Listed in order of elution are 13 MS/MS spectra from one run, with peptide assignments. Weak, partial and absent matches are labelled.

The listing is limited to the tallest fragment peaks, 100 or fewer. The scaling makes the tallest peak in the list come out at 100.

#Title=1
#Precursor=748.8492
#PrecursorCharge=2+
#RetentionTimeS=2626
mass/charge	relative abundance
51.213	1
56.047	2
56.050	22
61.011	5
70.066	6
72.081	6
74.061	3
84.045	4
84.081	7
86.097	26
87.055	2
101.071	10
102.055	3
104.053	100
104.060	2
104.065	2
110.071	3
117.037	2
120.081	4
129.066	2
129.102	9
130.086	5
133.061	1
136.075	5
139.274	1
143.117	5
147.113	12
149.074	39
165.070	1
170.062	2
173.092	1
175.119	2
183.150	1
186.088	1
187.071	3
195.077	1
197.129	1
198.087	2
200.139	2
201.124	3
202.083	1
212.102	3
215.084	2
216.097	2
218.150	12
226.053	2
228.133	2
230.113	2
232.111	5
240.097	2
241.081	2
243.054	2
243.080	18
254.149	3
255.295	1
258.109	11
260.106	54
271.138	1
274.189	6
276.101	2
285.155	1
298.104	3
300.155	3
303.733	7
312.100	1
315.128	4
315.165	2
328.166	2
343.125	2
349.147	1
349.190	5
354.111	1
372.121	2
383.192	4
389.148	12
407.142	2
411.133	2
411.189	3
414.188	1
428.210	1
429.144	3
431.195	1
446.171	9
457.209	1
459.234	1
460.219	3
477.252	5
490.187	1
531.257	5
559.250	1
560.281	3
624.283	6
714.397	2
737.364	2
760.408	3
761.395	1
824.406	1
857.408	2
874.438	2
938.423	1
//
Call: MQEGINSLM[Oxidation]QMAK
Confidence in the match: 0.99
Alternatives: none
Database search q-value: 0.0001
Explained peaks: 84.05 [E-18 immonium]; 84.08 [K-17 immonium]; 86.10 [L/I immonium]; 87.06 [N immonium]; 101.07 [Q immonium]; 102.06 [E immonium]; 104.05 [M immonium]; 129.10 [y1-18]; 130.09 [y1-17]; 147.11 [y1]; 187.07 [internal-EG]; 200.14 [y2-18]; 201.12 [y2-17]; 202.08 [internal-NS]; 218.15 [y2]; 228.13 [internal-IN]; 230.11 [internal-QE-28]; 232.11 [a2]; 240.10 [internal-QE-18]; 243.08 [b2-17]; 258.11 [internal-QE]; 260.11 [b2]; 276.10 [internal-M[Oxidation]Q]; 285.16 [internal-GIN]; 300.16 [internal-EGI]; 315.13 [internal-QEG]; 315.17 [internal-INS]; 349.19 [y3]; 372.12 [b3-17]; 389.15 [b3]; 407.14 [internal-M[Oxidation]QM]; 429.14 [b4-17]; 446.17 [b4]; 460.22 [y4-17]; 477.25 [y4]; 531.26 [a5]; 559.25 [b5]; 624.28 [y5]; 737.36 [y6]; 824.41 [y7]

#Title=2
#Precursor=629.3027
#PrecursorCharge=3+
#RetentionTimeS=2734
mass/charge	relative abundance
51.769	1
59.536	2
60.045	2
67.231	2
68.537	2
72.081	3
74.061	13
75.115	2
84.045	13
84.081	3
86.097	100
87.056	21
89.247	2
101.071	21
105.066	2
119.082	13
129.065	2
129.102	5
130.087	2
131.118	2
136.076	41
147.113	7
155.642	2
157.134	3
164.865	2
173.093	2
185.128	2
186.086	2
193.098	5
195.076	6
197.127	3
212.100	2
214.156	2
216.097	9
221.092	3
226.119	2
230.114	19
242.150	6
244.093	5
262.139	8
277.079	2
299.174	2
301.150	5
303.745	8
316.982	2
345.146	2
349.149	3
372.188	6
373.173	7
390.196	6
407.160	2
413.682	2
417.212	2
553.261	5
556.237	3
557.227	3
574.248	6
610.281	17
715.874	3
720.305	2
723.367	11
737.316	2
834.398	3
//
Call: TQATDGYNALQLGYQDK
Confidence in the match: 0.99
Alternatives: none
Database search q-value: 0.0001
Explained peaks: 74.06 [y1^2+]; 84.05 [Q-17 immonium]; 84.08 [K-17 immonium]; 86.10 [L/I immonium]; 87.06 [N immonium]; 101.07 [Q immonium]; 129.10 [y1-18]; 130.09 [y1-17]; 136.08 [Y immonium]; 147.11 [y1]; 157.13 [internal-AL-28]; 173.09 [internal-AT]; 185.13 [internal-AL]; 186.09 [internal-NA]; 193.10 [internal-GY-28]; 212.10 [b2-18]; 214.16 [internal-LQ-28]; 216.10 [internal-QD-28]; 221.09 [internal-GY]; 230.11 [b2]; 242.15 [internal-LQ]; 244.09 [internal-QD]; 262.14 [y2]; 299.17 [internal-NAL]; 301.15 [b3]; 349.15 [internal-YNA]; 372.19 [y3-18]; 373.17 [y3-17]; 390.20 [y3]; 417.21 [y7-18^2+]; 553.26 [y4]; 556.24 [b6-18]; 557.23 [b6-17]; 574.25 [b6]; 610.28 [y5]; 723.37 [y6]; 737.32 [b7]; 834.40 [y7-17]

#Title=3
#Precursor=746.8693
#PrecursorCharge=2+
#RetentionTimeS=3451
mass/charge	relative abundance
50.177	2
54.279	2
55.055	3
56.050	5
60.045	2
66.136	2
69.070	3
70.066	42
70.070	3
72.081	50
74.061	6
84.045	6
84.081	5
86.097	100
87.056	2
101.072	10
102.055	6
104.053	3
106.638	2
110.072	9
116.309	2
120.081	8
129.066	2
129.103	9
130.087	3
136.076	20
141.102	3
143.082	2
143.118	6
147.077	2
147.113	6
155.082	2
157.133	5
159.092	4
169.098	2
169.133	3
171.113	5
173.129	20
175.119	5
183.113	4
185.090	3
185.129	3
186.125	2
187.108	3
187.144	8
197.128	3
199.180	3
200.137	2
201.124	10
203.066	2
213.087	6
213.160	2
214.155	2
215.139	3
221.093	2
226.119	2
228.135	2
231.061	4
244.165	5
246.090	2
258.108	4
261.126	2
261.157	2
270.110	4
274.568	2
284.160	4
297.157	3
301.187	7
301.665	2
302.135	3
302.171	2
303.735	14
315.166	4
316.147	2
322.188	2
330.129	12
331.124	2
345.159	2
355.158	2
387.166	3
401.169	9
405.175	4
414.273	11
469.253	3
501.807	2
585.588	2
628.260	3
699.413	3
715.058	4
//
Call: unidentified

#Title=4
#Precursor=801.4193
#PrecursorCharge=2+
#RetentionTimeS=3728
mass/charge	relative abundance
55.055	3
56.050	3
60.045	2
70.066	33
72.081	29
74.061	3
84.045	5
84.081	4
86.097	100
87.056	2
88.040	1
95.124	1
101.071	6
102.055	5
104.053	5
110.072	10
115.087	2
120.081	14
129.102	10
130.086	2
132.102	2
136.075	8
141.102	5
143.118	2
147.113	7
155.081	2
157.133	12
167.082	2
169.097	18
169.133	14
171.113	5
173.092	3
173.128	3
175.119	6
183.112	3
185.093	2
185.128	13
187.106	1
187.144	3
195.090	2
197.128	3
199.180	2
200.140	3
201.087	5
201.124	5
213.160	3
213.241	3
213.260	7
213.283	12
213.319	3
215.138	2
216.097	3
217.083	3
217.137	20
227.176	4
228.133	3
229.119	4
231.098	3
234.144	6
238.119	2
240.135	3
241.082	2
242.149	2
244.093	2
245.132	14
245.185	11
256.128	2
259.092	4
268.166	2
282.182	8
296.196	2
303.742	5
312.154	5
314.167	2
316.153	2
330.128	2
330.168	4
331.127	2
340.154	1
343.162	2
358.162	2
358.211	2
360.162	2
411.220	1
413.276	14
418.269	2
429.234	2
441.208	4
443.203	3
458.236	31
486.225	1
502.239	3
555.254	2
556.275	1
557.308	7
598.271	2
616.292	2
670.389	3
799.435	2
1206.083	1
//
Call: unassigned

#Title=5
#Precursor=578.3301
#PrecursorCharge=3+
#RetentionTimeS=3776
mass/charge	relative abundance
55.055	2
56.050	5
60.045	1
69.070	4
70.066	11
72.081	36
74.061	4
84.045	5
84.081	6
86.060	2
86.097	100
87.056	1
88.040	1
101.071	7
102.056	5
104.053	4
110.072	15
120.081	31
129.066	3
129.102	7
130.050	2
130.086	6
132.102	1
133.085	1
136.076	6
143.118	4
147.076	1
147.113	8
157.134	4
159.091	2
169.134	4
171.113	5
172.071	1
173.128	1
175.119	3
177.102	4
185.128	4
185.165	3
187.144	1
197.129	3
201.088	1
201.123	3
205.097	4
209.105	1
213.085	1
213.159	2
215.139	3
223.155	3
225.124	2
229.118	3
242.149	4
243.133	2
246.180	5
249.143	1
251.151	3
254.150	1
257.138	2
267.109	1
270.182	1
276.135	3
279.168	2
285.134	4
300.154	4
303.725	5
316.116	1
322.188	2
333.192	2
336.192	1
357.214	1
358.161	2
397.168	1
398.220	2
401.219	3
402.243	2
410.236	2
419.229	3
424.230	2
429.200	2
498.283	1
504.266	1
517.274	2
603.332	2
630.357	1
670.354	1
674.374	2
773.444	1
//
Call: GAIFHIAHLVAVEEVK
Confidence in the match: 0.99
Alternatives: none
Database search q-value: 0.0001
Explained peaks: 72.08 [V immonium]; 74.06 [y1^2+]; 84.05 [E-18 immonium]; 84.08 [K-17 immonium]; 86.10 [L/I immonium]; 101.07 [a2]; 102.06 [E immonium]; 110.07 [H immonium]; 120.08 [F immonium]; 129.07 [b2]; 129.10 [y1-18]; 130.09 [y1-17]; 143.12 [internal-VA-28]; 147.11 [y1]; 157.13 [internal-AI-28]; 171.11 [internal-VA]; 185.13 [internal-AI]; 185.17 [internal-LV-28]; 201.12 [internal-VE-28]; 209.11 [internal-AH]; 213.16 [internal-LV]; 223.16 [internal-HI-28]; 229.12 [internal-VE]; 242.15 [b3]; 246.18 [y2]; 251.15 [internal-HI]; 257.14 [internal-FH-28]; 270.18 [internal-VAV]; 285.13 [internal-FH]; 300.15 [internal-AVE]; 322.19 [internal-HIA]; 357.21 [y3-18]; 358.16 [internal-VEE]; 398.22 [internal-IFH]; 424.23 [b8^2+]; 429.20 [internal-AVEE]; 504.27 [y4]; 603.33 [y5]; 674.37 [y6]; 773.44 [y7]

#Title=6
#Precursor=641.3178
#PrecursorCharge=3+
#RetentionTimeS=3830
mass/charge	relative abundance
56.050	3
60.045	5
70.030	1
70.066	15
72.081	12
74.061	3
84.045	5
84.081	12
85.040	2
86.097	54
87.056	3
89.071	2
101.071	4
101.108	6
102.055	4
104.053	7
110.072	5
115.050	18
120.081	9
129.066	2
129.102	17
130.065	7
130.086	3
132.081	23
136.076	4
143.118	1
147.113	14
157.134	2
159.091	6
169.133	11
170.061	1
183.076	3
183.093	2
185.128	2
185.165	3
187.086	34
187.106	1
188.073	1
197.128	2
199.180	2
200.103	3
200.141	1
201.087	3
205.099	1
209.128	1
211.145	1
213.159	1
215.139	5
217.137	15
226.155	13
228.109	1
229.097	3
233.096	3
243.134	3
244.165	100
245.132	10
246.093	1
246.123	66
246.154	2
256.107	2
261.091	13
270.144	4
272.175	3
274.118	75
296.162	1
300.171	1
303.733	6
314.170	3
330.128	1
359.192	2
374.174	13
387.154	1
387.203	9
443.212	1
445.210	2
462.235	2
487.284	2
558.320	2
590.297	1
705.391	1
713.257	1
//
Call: SWLMELAEEQFAKDPK
Confidence in the match: 0.99
Alternatives: none
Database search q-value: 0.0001
Explained peaks: 60.05 [a1]; 70.07 [P immonium]; 74.06 [y1^2+]; 84.05 [E-18 immonium]; 84.08 [K-17 immonium]; 86.10 [L/I immonium]; 101.07 [Q immonium]; 101.11 [K immonium]; 102.06 [E immonium]; 104.05 [M immonium]; 120.08 [F immonium]; 129.10 [y1-18]; 130.09 [y1-17]; 147.11 [y1]; 157.13 [internal-LA-28]; 159.09 [W immonium]; 183.08 [internal-AE-18]; 185.13 [internal-LA]; 200.14 [internal-AK]; 201.09 [internal-AE]; 215.14 [internal-EL-28]; 217.14 [internal-LM-28]; 226.16 [y2-18]; 233.10 [internal-ME-28]; 243.13 [internal-EL]; 244.17 [y2]; 245.13 [internal-LM]; 246.12 [a2]; 256.11 [b2-18]; 261.09 [internal-ME]; 272.18 [internal-WL-28]; 274.12 [b2]; 296.16 [internal-ELA-18]; 300.17 [internal-WL]; 314.17 [internal-ELA]; 330.13 [internal-AEE]; 359.19 [y3]; 374.17 [internal-LME]; 387.20 [b3]; 443.21 [internal-ELAE]; 445.21 [internal-MELA]; 462.24 [internal-FAKD]; 487.28 [y4]; 558.32 [y5]; 705.39 [y6]

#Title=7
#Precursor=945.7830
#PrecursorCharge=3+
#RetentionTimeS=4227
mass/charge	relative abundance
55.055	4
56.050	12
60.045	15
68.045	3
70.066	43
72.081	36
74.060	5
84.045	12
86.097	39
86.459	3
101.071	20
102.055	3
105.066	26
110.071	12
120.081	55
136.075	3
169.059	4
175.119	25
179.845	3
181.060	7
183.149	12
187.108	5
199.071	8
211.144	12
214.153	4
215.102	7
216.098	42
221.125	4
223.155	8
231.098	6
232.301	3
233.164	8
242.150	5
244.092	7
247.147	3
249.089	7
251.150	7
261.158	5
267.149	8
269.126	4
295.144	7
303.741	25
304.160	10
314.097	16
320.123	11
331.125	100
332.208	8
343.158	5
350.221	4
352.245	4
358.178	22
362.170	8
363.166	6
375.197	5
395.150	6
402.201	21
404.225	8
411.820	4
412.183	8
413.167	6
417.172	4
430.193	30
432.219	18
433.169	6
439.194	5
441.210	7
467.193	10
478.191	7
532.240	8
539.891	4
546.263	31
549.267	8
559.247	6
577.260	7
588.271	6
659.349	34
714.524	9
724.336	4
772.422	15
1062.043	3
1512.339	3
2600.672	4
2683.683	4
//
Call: SQDVFFGDFPLM[Oxidation]TEQGTFIINGAER
Confidence in the match: 0.99
Alternatives: none
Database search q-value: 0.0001
Explained peaks: 60.05 [a1]; 70.07 [P immonium]; 72.08 [V immonium]; 74.06 [T immonium]; 84.05 [E-18 immonium]; 86.10 [L/I immonium]; 101.07 [Q immonium]; 102.06 [E immonium]; 120.08 [F immonium]; 175.12 [y1]; 183.15 [internal-PL-28]; 187.11 [internal-DV-28]; 199.07 [b2-17]; 211.14 [internal-PL]; 215.10 [internal-DV]; 216.10 [b2]; 231.10 [internal-TE]; 233.16 [internal-FI-28]; 244.09 [internal-QD]; 249.09 [internal-M[Oxidation]T]; 261.16 [internal-FI]; 267.15 [internal-FF-28]; 295.14 [internal-FF]; 304.16 [y2]; 314.10 [b3-17]; 320.12 [internal-FGD]; 331.13 [b3]; 343.16 [internal-QDV]; 358.18 [internal-PLM[Oxidation]]; 362.17 [internal-DVF]; 375.20 [y3]; 402.20 [a4]; 412.18 [b4-18]; 413.17 [b4-17]; 430.19 [b4]; 432.22 [y4]; 467.19 [internal-FFGD]; 546.26 [y5]; 549.27 [a5]; 559.25 [b5-18]; 577.26 [b5]; 588.27 [internal-PLM[Oxidation]TE]; 659.35 [y6]; 724.34 [b6]; 772.42 [y7]

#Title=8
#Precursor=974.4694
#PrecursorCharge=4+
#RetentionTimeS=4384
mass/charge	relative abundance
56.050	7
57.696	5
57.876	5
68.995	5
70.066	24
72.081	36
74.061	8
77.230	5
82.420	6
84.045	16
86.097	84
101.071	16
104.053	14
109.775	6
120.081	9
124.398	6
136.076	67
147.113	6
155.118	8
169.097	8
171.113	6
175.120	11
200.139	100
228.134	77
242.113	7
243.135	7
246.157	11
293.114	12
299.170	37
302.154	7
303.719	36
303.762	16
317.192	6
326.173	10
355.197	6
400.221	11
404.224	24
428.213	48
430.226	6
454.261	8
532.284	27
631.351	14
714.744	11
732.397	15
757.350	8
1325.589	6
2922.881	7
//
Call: NIAEPTMAYQGTQATSAVELYEMAYASTGLTVQSAAR
Confidence in the match: 0.90
Alternatives: none
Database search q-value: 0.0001
Explained peaks: 70.07 [P immonium]; 72.08 [V immonium]; 74.06 [T immonium]; 84.05 [E-18 immonium]; 86.10 [L/I immonium]; 101.07 [Q immonium]; 104.05 [M immonium]; 136.08 [Y immonium]; 171.11 [internal-AV]; 175.12 [y1]; 200.14 [a2]; 228.13 [b2]; 243.14 [internal-EL]; 246.16 [y2]; 293.11 [internal-YE]; 299.17 [b3]; 317.19 [y3]; 400.22 [a4]; 404.22 [y4]; 428.21 [b4]; 532.28 [y5]; 631.35 [y6]; 732.40 [y7]; 757.35 [b7]

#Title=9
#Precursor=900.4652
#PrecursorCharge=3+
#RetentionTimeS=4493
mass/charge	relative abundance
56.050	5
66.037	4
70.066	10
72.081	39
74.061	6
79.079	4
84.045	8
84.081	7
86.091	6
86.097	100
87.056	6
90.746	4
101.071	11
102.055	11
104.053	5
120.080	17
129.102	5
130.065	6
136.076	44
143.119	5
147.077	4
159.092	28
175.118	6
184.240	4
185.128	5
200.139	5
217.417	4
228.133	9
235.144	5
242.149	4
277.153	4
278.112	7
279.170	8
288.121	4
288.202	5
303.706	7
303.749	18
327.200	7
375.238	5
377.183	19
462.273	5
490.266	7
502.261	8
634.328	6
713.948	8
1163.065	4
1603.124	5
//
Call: VYNLVFGGLTTLDTLQSQDGMASLR
Confidence in the match: 0.90
Alternatives: none
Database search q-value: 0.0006
Explained peaks: 72.08 [V immonium]; 74.06 [T immonium]; 84.05 [Q-17 immonium]; 86.10 [L/I immonium]; 87.06 [N immonium]; 101.07 [Q immonium]; 104.05 [M immonium]; 120.08 [F immonium]; 136.08 [Y immonium]; 175.12 [y1]; 200.14 [internal-NL-28]; 228.13 [internal-NL]; 235.14 [a2]; 242.15 [internal-LQ]; 278.11 [internal-YN]; 288.20 [y2]; 327.20 [internal-NLV]; 375.24 [y3]; 377.18 [b3]; 462.27 [a4]; 490.27 [b4]; 634.33 [y6]

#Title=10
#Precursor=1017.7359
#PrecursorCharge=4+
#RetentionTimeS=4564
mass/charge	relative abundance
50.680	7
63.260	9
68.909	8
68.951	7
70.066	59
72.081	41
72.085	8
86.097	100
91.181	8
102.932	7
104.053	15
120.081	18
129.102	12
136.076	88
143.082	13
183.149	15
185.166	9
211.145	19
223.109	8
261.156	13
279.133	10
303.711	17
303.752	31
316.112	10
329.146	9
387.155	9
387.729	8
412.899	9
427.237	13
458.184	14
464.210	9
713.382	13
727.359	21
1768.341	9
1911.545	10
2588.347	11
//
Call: unidentified

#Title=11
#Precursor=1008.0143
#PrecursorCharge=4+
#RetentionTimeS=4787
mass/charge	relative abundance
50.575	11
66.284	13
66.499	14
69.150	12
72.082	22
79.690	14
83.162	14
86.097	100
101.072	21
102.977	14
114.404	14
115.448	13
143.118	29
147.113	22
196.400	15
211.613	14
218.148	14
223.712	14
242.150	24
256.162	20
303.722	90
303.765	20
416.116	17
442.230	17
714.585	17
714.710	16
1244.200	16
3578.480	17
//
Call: unknown

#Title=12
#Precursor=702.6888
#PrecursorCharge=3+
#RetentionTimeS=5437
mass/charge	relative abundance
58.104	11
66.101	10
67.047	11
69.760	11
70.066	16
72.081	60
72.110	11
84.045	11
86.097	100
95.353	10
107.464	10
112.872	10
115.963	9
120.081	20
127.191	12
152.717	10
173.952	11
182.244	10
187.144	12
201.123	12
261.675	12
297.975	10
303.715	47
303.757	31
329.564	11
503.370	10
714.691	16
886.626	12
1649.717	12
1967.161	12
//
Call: none found

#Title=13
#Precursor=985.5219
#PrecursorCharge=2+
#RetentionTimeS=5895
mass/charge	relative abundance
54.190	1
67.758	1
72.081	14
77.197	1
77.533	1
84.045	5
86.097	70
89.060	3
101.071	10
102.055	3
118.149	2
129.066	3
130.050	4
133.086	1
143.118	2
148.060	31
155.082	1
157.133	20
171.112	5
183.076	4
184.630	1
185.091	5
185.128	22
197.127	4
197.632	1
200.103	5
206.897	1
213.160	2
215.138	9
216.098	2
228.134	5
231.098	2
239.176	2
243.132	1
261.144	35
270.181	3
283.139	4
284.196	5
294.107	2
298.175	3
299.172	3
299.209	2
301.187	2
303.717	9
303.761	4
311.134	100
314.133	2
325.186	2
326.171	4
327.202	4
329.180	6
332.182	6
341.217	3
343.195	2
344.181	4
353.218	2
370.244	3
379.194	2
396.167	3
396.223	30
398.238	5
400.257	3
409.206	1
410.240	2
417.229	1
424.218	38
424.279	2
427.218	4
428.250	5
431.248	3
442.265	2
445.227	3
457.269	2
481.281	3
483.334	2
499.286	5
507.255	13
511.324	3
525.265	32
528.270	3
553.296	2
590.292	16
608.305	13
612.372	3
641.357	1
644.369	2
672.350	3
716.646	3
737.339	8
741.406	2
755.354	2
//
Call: [Gln->pyro-Glu]-QAQITTEITEITGGLVALE
Confidence in the match: 0.99
Alternatives: none
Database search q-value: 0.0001
Explained peaks: 72.08 [V immonium]; 84.05 [a1]; 86.10 [L/I immonium]; 101.07 [Q immonium]; 102.06 [E immonium]; 130.05 [y1-18]; 143.12 [internal-GL-28]; 148.06 [y1]; 155.08 [a2]; 157.13 [internal-AL-28]; 171.11 [internal-GL]; 183.08 [b2]; 185.13 [internal-AL]; 197.13 [internal-IT-18]; 200.10 [internal-AQ]; 213.16 [internal-LV]; 215.14 [internal-IT]; 216.10 [internal-TGG]; 228.13 [internal-GGL]; 231.10 [internal-TE]; 243.13 [y2-18]; 261.14 [y2]; 270.18 [internal-GLV]; 283.14 [a3]; 284.20 [internal-LVA]; 294.11 [b3-17]; 311.13 [b3]; 325.19 [internal-QIT-18]; 326.17 [internal-TEI-18]; 327.20 [internal-GGLV]; 329.18 [internal-ITGG]; 332.18 [y3]; 341.22 [internal-GLVA]; 343.20 [internal-QIT]; 344.18 [internal-TEI]; 396.22 [a4]; 424.22 [b4]; 431.25 [y4]; 445.23 [internal-ITTE]; 507.26 [b5-18]; 525.27 [b5]; 608.31 [b6-18]; 737.34 [b7-18]; 741.41 [y8-18]; 755.35 [b7]

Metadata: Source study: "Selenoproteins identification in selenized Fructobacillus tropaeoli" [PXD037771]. This one is from Fructobacillus tropaeoli. Recorded for this sample: strain: CRL 2034; material: cell-free extract; medium: MRSf; time: 24 h growth; extract: size-exclusion chromatography selenium peak fraction, trypsin digest. The protein sample was treated with trypsin for digestion. MS/MS on Q Exactive HF, fragmentation by HCD.